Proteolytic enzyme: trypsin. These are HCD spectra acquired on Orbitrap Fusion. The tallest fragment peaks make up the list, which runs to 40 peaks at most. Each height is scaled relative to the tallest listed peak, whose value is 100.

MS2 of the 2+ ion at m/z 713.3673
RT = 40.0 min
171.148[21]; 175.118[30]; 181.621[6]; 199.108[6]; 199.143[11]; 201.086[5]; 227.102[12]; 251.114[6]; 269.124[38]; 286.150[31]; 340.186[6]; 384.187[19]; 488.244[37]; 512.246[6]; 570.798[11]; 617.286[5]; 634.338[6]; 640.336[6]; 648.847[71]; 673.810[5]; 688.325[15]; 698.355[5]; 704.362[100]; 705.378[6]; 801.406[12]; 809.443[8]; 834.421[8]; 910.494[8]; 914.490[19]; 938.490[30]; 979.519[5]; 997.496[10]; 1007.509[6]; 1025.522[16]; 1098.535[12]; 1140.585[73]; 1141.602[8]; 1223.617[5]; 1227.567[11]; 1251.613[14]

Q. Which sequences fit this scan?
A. ERPELLAESPER (firm, 99%)

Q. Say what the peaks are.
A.
* 175.118 = y1+
* 488.244 = y4+
* 617.286 = y5+
* 688.325 = y6+
* 801.406 = y7+
* 914.490 = y8+
* 1140.585 = y10+
* 570.798 = y10++
* 648.847 = y11++
* 286.150 = b2+
* 512.246 = b4+
* 809.443 = b7+
* 938.490 = b8+
* 1025.522 = b9+
* 1251.613 = b11+
* 384.187 = y3-NH3+
* 640.336 = y11-NH3++
* 269.124 = b2-NH3+
* 1007.509 = b9-H2O+
* 910.494 = a8+
* 1223.617 = a11+
* 704.362 = parent-H2O++
* 199.108 = PE-CO internal
* 201.086 = AE internal
* 227.102 = PE internal
* 340.186 = PEL internal

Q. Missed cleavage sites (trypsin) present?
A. No, none.

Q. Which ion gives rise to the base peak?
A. Peak m/z 704.362 -> parent-H2O++: the whole peptide after loss of water.

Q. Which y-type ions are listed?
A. y1, y4, y5, y6, y7, y8, y10 and y11.

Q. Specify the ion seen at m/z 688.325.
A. At m/z 688.325 the ion is y6+, which denotes the last 6 residues (AESPER), charge 1+.